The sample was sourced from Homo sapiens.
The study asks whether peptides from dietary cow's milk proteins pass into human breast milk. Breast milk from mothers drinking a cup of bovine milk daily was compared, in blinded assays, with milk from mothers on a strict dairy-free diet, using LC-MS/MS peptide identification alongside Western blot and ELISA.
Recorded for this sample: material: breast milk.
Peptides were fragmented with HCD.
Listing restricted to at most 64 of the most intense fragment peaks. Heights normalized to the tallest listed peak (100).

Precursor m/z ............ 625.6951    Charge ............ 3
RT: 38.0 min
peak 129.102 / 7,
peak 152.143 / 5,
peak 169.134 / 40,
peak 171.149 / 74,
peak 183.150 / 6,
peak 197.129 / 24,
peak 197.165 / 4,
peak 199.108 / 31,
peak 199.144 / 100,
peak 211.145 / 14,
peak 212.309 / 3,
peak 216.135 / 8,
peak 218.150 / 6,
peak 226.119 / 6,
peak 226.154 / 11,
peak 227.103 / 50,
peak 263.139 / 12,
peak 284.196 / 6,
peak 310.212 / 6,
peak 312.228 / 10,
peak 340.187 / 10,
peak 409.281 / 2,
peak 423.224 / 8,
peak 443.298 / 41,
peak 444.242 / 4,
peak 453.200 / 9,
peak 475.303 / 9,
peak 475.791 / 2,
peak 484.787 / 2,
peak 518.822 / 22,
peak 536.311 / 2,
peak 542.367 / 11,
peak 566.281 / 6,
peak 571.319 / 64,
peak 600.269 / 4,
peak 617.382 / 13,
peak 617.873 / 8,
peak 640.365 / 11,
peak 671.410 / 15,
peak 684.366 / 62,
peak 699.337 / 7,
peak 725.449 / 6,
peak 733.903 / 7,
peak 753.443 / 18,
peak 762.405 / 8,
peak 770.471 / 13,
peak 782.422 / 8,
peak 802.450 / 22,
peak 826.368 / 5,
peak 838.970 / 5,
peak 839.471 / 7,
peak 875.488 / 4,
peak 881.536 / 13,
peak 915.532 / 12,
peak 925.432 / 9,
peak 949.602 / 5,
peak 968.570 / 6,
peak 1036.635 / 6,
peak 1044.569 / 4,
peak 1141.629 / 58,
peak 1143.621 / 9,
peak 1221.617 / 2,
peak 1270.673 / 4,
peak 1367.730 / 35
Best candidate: VVLPVPQ[Deamidated]PEIMEVPKAK
Confidence: confident
PTMs: deamidation on Q7
Calculated mass: 1874.0587 Da
Fragment assignments: y1-H2O = 129.10, int PV-CO = 169.13, a2 = 171.15, int LP-CO = 183.15, int PV = 197.13, int PQ[Deamidated]-CO = 199.11, b2 = 199.14, int LP = 211.15, y2 = 218.15, int PK = 226.15, int PQ[Deamidated] = 227.10, int VLP = 310.21, b3 = 312.23, int PEI = 340.19, b4 = 409.28, int PVPQ[Deamidated] = 423.22, y4 = 443.30, int PQ[Deamidated]PE = 453.20, y5 = 542.37, int PQ[Deamidated]PEI = 566.28, y10++ = 571.32, int PEIME = 600.27, y6 = 671.41, y12++ = 684.37, int PEIMEV = 699.34, y13++ = 733.90, y14++ = 782.42, y7 = 802.45, y15++ = 838.97, y15++ isotope = 839.47, y8 = 915.53, y9 = 1044.57, y10 = 1141.63, y11 = 1270.67, y12 = 1367.73